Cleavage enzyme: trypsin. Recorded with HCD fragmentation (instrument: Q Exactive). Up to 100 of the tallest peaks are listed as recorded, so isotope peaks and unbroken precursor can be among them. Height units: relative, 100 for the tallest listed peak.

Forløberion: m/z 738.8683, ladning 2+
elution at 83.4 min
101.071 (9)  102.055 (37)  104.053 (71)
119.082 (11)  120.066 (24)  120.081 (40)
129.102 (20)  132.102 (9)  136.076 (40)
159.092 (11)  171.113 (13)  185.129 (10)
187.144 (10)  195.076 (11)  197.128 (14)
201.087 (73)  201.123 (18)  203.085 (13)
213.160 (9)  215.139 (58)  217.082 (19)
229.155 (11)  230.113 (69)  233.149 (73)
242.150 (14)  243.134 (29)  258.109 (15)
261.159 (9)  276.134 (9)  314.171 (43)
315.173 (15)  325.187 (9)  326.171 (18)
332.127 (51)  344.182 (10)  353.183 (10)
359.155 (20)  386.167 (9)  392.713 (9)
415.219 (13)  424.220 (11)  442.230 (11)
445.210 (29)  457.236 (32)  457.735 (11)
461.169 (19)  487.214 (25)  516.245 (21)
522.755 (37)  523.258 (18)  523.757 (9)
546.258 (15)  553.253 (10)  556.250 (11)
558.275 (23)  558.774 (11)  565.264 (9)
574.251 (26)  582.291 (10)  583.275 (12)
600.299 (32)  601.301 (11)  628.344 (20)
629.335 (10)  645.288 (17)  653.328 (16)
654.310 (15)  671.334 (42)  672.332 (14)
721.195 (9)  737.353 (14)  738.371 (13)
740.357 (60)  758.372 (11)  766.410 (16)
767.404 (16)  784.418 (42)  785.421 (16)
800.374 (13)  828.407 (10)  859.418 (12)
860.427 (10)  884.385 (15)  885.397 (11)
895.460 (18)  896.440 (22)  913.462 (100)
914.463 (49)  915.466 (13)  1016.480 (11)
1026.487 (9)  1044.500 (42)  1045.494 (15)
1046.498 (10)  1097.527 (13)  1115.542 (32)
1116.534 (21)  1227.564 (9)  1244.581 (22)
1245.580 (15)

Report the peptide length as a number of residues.
Residue count: 13.

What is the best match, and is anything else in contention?
TQEQLALEMAELT (very high)

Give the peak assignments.
913.462  b8
201.087  int. AE
233.149  y2
104.053  immonium M
230.113  b2
215.139  y2-H2O
332.127  int. EMA
914.463  b8 isotope
314.171  int. ALE
1044.500  b9
671.334  b6
784.418  b7
102.055  y1-H2O
600.299  b5
1115.542  b10
243.134  int. LE
445.210  int. ALEM
487.214  b4
120.066  y1
896.440  b8-NH3
1244.581  b11
359.155  b3
461.169  int. EMAE
653.328  b6-H2O
785.421  b7 isotope
766.410  b7-H2O
315.173  int. ALE isotope
546.258  y5-H2O
1045.494  b9 isotope
654.310  b6-NH3
258.109  int. QE
1245.580  b11 isotope
242.150  int. QL
672.332  b6 isotope
415.219  y4-H2O
203.085  int. MA
1097.527  b10-H2O
915.466  b8 2nd isotope
859.418  y8-H2O
583.275  b5-NH3
601.301  b5 isotope
442.230  int. EQLA
582.291  b5-H2O
185.129  int. LA
344.182  y3-H2O
860.427  y8-H2O isotope
1046.498  b9 2nd isotope
386.167  int. QEQ
101.071  immonium Q
1026.487  b9-H2O
1227.564  b11-NH3

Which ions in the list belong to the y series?
y1 and y2.

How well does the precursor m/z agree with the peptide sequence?
Against the calculated m/z of 738.8662, the error is +2.9 ppm.

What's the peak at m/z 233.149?
The ion y2 accounts for m/z 233.149: the last 2 residues (LT), charge 1+.

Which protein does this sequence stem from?
Moesin (MSN, P26038), residues 413 to 425.